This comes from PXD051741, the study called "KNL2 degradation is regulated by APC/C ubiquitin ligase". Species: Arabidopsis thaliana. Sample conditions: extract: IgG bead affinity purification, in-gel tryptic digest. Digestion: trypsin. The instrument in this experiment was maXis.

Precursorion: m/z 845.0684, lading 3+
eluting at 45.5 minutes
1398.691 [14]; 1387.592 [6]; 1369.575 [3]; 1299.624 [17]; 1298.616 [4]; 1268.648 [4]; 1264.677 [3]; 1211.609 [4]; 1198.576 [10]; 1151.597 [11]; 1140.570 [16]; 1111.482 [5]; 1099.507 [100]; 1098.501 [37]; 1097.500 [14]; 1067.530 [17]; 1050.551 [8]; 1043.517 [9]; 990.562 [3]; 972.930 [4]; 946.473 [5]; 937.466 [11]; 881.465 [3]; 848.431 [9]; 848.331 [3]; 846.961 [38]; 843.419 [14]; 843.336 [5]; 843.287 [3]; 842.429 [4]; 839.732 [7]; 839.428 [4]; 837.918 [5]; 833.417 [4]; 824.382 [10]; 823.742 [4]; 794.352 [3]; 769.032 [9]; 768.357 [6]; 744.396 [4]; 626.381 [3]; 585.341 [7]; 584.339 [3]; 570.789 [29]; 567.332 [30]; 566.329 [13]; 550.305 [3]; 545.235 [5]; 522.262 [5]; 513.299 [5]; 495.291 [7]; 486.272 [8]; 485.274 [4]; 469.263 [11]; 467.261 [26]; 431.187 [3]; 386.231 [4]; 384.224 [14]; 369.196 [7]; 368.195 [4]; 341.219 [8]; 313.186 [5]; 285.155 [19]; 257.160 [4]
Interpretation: LDYRPVHM(+15.99)DTLDDEIDTFPPK
Conf.: 90%
Modified residues: oxidation on M8
Formula: C112H169N27O38S
Theoretical neutral mass: 2532.1843 Da
Precursor error: -0.3 ppm
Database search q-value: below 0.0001
Protein: Succinate dehydrogenase [ubiquinone] flavoprotein subunit 1, mitochondrial (SDH1-1, O82663)
Residues: 610-630
Species: Arabidopsis thaliana
Precursor neutral mass: 2532.183 Da
Order taken from the database: L1-V6, M8-D13, E14-D16, T17-F18, P19-K21
Annotation: y3 (341.219) | y9-H2O²⁺ (522.262) | b6 (744.396) | b13²⁺ (794.352) | b7 (881.465) | y8 (946.473) | b16²⁺ (972.930) | y9-H2O (1043.517)